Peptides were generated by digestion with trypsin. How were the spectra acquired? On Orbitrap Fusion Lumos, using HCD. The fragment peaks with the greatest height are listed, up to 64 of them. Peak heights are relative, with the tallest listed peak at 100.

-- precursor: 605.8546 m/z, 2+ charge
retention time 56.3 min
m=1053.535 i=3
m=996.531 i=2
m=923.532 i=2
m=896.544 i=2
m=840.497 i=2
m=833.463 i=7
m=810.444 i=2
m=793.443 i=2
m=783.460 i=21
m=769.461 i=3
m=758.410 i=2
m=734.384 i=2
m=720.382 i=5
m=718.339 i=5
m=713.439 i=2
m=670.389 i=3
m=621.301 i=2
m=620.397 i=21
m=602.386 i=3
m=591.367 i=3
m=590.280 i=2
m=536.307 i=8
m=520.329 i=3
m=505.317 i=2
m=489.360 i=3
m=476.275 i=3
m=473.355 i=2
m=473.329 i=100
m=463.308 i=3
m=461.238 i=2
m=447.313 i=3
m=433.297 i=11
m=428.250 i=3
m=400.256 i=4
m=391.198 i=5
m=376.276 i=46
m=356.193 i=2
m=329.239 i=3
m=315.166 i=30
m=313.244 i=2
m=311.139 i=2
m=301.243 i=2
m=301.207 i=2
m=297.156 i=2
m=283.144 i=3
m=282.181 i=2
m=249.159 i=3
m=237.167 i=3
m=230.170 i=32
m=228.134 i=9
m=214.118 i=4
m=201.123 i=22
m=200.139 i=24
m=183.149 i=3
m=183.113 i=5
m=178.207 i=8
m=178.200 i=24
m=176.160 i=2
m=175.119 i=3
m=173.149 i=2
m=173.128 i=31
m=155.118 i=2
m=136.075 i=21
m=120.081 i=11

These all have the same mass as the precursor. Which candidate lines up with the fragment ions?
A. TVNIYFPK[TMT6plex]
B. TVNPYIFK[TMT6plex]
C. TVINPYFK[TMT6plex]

A

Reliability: 0.99
Labelled peaks: 120.081 is imm(F) | 136.075 is imm(Y) | 173.128 is a2 | 183.113 is b2-H2O | 200.139 is internal NI-CO | 201.123 is b2 | 214.118 is internal VN | 228.134 is internal NI | 230.170 is tag ion | 283.144 is internal YF-CO | 297.156 is b3-H2O | 311.139 is internal YF | 315.166 is b3 | 376.276 is y1 | 391.198 is internal NIY | 400.256 is a4 | 428.250 is b4 | 473.329 is y2 | 602.386 is y3-H2O | 620.397 is y3 | 783.460 is y4 | 896.544 is y5